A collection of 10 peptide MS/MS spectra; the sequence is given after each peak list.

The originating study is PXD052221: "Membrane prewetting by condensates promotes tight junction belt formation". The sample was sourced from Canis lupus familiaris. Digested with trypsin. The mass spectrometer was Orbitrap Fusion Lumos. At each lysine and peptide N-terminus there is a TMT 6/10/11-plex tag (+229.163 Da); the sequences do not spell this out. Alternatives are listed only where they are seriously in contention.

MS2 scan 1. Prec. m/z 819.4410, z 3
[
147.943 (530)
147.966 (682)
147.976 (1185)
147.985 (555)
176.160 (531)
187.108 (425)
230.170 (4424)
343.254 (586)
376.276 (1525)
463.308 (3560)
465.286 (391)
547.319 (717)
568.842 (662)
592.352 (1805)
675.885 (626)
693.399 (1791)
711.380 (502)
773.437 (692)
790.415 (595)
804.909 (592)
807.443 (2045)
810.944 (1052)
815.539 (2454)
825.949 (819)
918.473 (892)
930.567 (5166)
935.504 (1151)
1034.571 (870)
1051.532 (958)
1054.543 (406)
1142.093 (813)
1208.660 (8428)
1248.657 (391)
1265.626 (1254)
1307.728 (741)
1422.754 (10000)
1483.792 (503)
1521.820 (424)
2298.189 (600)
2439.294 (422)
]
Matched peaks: 1422.75 (b(8)), 1208.66 (b(6)), 930.57 (b(4)), 230.17 (whole tag), 463.31 (y(2)), 815.54 (b(3)), 807.44 (y(5)), 592.35 (y(3)), 693.40 (y(4)), 376.28 (y(1)), 935.50 (y(6)), 918.47 (y(6)-NH3), 1034.57 (y(7)), 1307.73 (b(7)), 547.32 (b(5)++), 790.42 (y(5)-NH3), 343.25 (b(1)), 1521.82 (b(9)), 1248.66 (y(9))
Proposed sequence: LKDDYDVDVQNTESK
Assignment confidence: 0.99
Calculated mass: 2455.3051 Da
Precursor mass error: -1.6 ppm
Intensity explained: 77%
Cleavages seen: 13 of 14

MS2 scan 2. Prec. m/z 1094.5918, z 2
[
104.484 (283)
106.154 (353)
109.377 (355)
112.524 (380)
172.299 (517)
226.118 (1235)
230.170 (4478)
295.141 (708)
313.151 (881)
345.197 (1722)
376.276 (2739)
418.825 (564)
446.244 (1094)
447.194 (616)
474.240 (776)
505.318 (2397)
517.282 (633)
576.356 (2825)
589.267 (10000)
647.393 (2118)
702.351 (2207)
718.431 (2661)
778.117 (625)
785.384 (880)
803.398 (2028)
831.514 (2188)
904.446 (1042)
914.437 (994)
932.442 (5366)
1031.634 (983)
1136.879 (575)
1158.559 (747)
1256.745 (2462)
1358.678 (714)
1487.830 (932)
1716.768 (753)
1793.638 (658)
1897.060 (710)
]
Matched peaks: 589.27 (b(3)), 932.44 (b(6)), 230.17 (whole tag), 576.36 (y(3)), 376.28 (y(1)), 718.43 (y(5)), 1256.75 (y(10)), 505.32 (y(2)), 702.35 (b(4)), 831.51 (y(6)), 647.39 (y(4)), 803.40 (b(5)), 345.20 (b(1)), 226.12 (int(PQ)), 446.24 (a(2)), 904.45 (a(6)), 914.44 (b(6)-H2O), 1031.63 (y(8)), 313.15 (int(PQS)), 785.38 (b(5)-H2O), 474.24 (b(2)), 295.14 (int(PQS-H2O))
Proposed sequence: DEDITEPQSILAAAEK
Assignment confidence: 0.99
Calculated mass: 2187.1676 Da
Precursor mass error: +0.6 ppm
Intensity explained: 85%
Cleavages seen: 13 of 15

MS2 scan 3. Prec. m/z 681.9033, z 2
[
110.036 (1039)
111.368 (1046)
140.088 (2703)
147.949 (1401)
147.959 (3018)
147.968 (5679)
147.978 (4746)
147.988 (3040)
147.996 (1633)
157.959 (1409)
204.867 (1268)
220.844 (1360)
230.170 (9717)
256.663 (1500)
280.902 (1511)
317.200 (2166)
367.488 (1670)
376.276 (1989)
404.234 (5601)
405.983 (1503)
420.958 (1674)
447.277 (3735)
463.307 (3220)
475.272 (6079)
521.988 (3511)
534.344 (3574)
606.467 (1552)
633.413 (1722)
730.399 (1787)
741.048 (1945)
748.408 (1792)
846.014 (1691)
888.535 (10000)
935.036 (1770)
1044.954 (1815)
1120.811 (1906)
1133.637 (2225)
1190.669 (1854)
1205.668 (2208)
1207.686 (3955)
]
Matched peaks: 888.54 (y(7)), 230.17 (whole tag), 475.27 (b(3)), 404.23 (b(2)), 447.28 (a(3)), 534.34 (y(3)), 463.31 (y(2)), 317.20 (b(1)), 376.28 (y(1)), 730.40 (b(6)), 633.41 (y(4))
Proposed sequence: SSAPGTVASK
Assignment confidence: 0.99
Calculated mass: 1361.7920 Da
Precursor mass error: +0.0 ppm
Intensity explained: 44%
Cleavages seen: 7 of 9

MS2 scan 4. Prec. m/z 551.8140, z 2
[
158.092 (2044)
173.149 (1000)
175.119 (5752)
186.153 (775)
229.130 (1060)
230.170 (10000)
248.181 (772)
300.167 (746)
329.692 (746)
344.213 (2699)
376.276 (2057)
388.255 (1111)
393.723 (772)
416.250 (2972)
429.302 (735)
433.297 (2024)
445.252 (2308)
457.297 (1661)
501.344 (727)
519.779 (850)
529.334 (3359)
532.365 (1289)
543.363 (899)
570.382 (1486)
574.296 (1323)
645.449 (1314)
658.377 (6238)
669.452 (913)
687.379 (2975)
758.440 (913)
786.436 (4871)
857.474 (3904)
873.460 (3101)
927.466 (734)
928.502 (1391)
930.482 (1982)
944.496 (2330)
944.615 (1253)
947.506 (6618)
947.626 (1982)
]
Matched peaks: 230.17 (whole tag), 658.38 (b(3)), 175.12 (y(1)), 786.44 (b(4)), 857.47 (b(5)), 529.33 (b(2)), 687.38 (y(6)), 416.25 (b(1)), 445.25 (y(4)), 158.09 (y(1)-NH3), 928.50 (b(6)), 574.30 (y(5)), 388.26 (a(1)), 229.13 (y(2)-NH3), 758.44 (a(4)), 300.17 (y(3)-NH3), 501.34 (a(2))
Proposed sequence: WLEQAAR
Assignment confidence: 0.99
Calculated mass: 1101.6134 Da
Precursor mass error: +0.1 ppm
Intensity explained: 58%
Cleavages seen: 6 of 6

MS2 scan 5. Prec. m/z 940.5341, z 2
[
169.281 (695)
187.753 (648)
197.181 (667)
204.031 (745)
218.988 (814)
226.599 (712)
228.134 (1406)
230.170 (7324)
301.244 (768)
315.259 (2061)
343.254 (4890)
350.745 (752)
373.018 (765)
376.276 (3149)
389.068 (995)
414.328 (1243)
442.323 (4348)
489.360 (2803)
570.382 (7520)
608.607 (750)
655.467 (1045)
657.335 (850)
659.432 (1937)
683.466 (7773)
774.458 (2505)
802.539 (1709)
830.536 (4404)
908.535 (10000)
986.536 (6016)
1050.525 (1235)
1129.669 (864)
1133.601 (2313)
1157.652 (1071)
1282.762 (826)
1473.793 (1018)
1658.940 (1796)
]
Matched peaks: 908.54 (parent-CH4SO++), 683.47 (b(4)), 570.38 (b(3)), 230.17 (whole tag), 986.54 (y(7)-CH4SO), 343.25 (b(1)), 830.54 (b(5)), 442.32 (b(2)), 376.28 (y(1)), 489.36 (y(2)), 774.46 (y(5)-CH4SO), 1133.60 (y(8)-CH4SO), 315.26 (a(1)), 659.43 (y(4)-CH4SO), 802.54 (a(5)), 228.13 (int(VQ)), 414.33 (a(2)), 1050.53 (y(7)), 1157.65 (b(8)), 655.47 (a(4))
Proposed sequence: LVQLFPDDM(+15.99)SLK
Assignment confidence: 0.99
Calculated mass: 1879.0531 Da
Precursor mass error: +0.3 ppm
Intensity explained: 85%
Cleavages seen: 8 of 11

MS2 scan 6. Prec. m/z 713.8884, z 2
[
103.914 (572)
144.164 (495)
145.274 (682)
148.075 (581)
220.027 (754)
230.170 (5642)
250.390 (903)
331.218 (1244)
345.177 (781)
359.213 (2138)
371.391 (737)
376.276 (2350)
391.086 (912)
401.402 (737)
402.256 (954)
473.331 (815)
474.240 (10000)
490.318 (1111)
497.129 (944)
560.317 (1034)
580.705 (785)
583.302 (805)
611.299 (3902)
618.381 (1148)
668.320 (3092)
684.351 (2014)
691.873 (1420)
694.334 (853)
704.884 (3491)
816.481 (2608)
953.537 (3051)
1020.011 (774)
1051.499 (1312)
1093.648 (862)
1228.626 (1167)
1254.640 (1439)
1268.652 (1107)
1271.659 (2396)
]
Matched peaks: 474.24 (b(2)), 230.17 (whole tag), 611.30 (b(3)), 704.88 (parent-H2O++), 953.54 (y(6)), 816.48 (y(5)), 376.28 (y(1)), 359.21 (b(1)), 1051.50 (b(7)), 331.22 (a(1)), 618.38 (y(3)), 490.32 (y(2)), 694.33 (b(4)-H2O), 583.30 (a(3))
Proposed sequence: EDHTPQNK
Assignment confidence: 0.99
Calculated mass: 1425.7618 Da
Precursor mass error: +0.3 ppm
Intensity explained: 60%
Cleavages seen: 6 of 7

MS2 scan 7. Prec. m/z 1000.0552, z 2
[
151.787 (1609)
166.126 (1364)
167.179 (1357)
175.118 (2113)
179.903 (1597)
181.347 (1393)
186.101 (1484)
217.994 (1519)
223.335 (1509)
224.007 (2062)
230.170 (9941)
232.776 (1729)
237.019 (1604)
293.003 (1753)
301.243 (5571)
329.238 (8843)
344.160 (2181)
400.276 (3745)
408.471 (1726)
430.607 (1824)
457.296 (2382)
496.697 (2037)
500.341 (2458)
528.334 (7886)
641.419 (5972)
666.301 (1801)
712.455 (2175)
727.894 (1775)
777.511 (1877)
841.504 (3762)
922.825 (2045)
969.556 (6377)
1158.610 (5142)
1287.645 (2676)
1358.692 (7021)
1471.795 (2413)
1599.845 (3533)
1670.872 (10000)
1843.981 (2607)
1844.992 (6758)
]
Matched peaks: 1670.87 (y(17)), 230.17 (whole tag), 329.24 (b(1)), 528.33 (b(4)), 1358.69 (y(13)), 969.56 (b(9)), 641.42 (b(5)), 301.24 (a(1)), 1158.61 (y(11)), 841.50 (b(7)), 400.28 (b(2)), 1599.85 (y(16)), 1287.65 (y(12)), 500.34 (a(4)), 457.30 (b(3)), 712.46 (b(6)), 175.12 (y(1))
Proposed sequence: VAGALAEAGVGLEEITNR
Assignment confidence: 0.99
Calculated mass: 1998.0949 Da
Precursor mass error: +0.5 ppm
Intensity explained: 66%
Cleavages seen: 9 of 17

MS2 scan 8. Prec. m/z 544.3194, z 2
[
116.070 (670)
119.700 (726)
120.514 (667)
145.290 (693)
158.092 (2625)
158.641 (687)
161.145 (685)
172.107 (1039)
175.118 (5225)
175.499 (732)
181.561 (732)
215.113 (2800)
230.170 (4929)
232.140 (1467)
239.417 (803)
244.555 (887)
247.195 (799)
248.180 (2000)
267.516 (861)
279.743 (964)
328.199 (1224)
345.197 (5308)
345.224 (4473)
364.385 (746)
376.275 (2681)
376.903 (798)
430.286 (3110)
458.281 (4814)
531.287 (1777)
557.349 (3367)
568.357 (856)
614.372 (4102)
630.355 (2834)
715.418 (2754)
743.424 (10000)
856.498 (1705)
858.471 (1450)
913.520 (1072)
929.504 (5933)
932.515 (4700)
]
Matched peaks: 345.20 (b(1)), 175.12 (y(1)), 230.17 (whole tag), 458.28 (b(2)), 345.22 (y(3)), 614.37 (b(4)), 557.35 (b(3)), 430.29 (a(2)), 630.36 (y(6)), 215.11 (y(2)-NH3), 158.09 (y(1)-NH3), 531.29 (y(5)), 856.50 (b(6)), 232.14 (y(2)), 328.20 (y(3)-NH3), 913.52 (b(7))
Proposed sequence: DLVGELGR
Assignment confidence: 0.99
Calculated mass: 1086.6236 Da
Precursor mass error: +0.6 ppm
Intensity explained: 54%
Cleavages seen: 7 of 7

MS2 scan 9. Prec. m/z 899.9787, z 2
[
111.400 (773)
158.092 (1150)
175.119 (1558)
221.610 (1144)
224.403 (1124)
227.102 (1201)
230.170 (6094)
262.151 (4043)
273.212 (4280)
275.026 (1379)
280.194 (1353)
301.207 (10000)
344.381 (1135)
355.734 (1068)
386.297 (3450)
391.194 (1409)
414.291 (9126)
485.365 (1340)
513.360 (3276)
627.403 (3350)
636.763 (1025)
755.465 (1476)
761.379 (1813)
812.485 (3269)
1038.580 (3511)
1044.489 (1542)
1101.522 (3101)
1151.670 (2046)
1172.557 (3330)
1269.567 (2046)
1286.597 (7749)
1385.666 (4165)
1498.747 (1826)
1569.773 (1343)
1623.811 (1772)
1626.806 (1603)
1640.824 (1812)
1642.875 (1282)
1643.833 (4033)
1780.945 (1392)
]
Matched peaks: 301.21 (b(1)), 414.29 (b(2)), 1286.60 (y(12)), 230.17 (whole tag), 273.21 (a(1)), 1385.67 (y(13)), 262.15 (y(2)), 1038.58 (b(9)), 386.30 (a(2)), 627.40 (b(4)), 1172.56 (y(11)), 513.36 (b(3)), 812.49 (b(7)), 1101.52 (y(10)), 1151.67 (b(10)), 1269.57 (y(12)-NH3), 1498.75 (y(14)), 761.38 (y(6)), 175.12 (y(1)), 1044.49 (y(9)), 755.47 (b(6)), 391.19 (y(3)), 485.37 (a(3)), 227.10 (int(PE)), 158.09 (y(1)-NH3)
Proposed sequence: ALVNAGGPEIQEESR
Assignment confidence: 0.99
Calculated mass: 1797.9424 Da
Precursor mass error: +0.3 ppm
Intensity explained: 79%
Cleavages seen: 12 of 14

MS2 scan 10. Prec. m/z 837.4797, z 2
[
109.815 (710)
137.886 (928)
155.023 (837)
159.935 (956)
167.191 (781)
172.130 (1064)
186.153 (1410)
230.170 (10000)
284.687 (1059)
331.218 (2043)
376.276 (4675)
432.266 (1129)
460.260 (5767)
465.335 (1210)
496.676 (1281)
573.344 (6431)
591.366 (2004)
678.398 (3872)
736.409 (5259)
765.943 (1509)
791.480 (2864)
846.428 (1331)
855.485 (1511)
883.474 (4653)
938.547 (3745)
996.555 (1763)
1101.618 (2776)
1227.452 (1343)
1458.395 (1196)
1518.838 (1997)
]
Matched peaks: 230.17 (whole tag), 573.34 (b(3)), 460.26 (b(2)), 736.41 (b(4)), 376.28 (y(1)), 883.47 (b(5)), 678.40 (y(4)), 938.55 (y(6)), 791.48 (y(5)), 1101.62 (y(7)), 331.22 (b(1)), 591.37 (y(3)), 996.56 (b(6)), 855.49 (a(5)), 432.27 (a(2))
Proposed sequence: TELYFLSSQK
Assignment confidence: 0.99
Calculated mass: 1672.9442 Da
Precursor mass error: +0.4 ppm
Intensity explained: 77%
Cleavages seen: 8 of 9